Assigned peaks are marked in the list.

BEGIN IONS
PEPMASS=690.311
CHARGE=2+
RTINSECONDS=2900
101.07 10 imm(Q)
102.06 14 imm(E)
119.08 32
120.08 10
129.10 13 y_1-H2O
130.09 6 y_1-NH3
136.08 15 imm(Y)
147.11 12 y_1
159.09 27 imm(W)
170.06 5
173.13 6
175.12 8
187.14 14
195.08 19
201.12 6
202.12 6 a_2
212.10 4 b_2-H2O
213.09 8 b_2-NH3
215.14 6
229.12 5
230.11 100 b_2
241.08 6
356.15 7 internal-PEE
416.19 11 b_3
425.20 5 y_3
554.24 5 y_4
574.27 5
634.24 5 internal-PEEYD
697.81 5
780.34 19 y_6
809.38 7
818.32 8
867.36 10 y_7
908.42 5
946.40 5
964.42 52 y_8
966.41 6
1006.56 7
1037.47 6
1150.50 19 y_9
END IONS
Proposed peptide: TQWPSPEEYDK
How sure: 99%
Modified residues: none; Calculated monoisotopic mass: 1378.6041 Da; Matched intensity: 67%; Backbone bonds with an ion: 7 of 10; Protein's organism: Homo sapiens; Observed mass: 1378.607 Da

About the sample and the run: The biological material was derived from Homo sapiens. The digest was prepared with trypsin. Method used for fragmentation: HCD.